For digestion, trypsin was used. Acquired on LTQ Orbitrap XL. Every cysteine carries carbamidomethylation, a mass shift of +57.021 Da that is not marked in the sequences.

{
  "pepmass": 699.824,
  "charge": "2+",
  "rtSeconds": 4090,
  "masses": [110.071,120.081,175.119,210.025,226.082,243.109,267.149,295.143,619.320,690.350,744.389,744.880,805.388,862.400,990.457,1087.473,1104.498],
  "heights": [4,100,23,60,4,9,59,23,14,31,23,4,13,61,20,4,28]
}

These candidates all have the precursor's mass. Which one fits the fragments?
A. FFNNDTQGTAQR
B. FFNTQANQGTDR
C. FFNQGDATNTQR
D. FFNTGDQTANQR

C, i.e. FFNQGDATNTQR.

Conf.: 99%
What each peak is: 175.119 = y1; 619.320 = y5; 690.350 = y6; 805.388 = y7; 862.400 = y8; 990.457 = y9; 1104.498 = y10; 295.143 = b2; 1087.473 = y10-NH3; 267.149 = a2; 243.109 = int NQ; 120.081 = immonium F